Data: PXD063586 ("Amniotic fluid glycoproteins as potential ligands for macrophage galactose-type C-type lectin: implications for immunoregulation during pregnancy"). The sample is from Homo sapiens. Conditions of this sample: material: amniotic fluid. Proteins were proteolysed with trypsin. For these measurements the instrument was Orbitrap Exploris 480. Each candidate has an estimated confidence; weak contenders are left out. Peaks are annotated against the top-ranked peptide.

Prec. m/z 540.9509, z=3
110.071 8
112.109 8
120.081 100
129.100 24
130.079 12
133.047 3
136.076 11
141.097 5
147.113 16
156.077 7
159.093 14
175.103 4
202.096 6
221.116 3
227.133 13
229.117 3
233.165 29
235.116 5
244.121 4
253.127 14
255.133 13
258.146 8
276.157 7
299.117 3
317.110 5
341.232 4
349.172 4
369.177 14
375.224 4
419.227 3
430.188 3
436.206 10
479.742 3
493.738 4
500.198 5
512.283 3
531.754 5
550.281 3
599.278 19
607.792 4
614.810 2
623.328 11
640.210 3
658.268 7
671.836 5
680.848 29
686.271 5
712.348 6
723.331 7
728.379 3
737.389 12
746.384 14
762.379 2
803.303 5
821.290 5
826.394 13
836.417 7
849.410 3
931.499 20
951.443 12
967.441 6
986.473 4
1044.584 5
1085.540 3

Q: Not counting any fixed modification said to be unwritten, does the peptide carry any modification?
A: Yes. Modification(s): carbamidomethylation on K7.

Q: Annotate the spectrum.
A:
- Imm-H, 110.071
- Imm-F, 120.081
- y1, 147.113
- LD internal, 229.117
- a2, 233.165
- y2-H2O, 258.146
- y2, 276.157
- DSN internal, 317.110
- y3, 375.224
- y4, 512.283
- b10-H2O²⁺, 614.810
- y10²⁺, 623.328
- y11-H2O²⁺, 671.836
- y11²⁺, 680.848
- y6-H2O, 728.379
- y12²⁺, 737.389
- y6, 746.384
- y7, 931.499
- y8, 1044.584

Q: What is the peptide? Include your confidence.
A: {"FLDSNIK[+57.0215]FSHVEK": "90%"}

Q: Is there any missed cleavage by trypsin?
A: Count: 0.

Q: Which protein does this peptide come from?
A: Apolipoprotein B-100 (APOB, P04114), residues 1430 to 1442.

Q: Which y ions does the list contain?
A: y1, y2, y3, y4, y6, y7, y8, y10, y11 and y12.

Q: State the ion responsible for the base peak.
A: You are looking at Imm-F at m/z 120.081, which corresponds to the immonium ion of phenylalanine.